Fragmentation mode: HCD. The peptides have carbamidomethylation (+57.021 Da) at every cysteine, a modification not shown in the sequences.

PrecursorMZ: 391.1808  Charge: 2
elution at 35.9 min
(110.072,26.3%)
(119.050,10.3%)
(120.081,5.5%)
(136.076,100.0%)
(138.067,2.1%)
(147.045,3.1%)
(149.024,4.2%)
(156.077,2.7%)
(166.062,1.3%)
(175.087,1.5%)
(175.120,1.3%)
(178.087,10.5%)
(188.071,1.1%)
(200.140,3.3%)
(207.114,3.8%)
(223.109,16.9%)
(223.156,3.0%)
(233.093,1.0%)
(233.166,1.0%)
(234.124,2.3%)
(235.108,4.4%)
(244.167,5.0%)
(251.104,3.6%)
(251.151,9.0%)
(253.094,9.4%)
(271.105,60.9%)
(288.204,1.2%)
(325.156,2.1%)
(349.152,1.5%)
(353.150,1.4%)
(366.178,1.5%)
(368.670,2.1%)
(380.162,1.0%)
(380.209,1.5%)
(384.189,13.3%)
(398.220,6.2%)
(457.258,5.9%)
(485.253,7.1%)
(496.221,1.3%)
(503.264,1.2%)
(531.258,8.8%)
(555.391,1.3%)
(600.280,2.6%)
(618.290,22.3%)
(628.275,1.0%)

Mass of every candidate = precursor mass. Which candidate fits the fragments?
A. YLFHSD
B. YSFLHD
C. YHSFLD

Option: B; peptide: YSFLHD.

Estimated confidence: very likely
Interpreted peaks:
- immonium Y, 136.076
- y2, 271.105
- immonium H, 110.072
- y5, 618.290
- a2, 223.109
- y3, 384.189
- y2-H2O, 253.094
- int. LH, 251.151
- y4, 531.258
- int. SFLH, 485.253
- int. FLH, 398.220
- immonium F, 120.081
- int. SF, 235.108
- int. SF-CO, 207.114
- b2, 251.104
- int. LH-CO, 223.156
- y5-H2O, 600.280
- y3-H2O, 366.178
- b3-H2O, 380.162
- b2-H2O, 233.093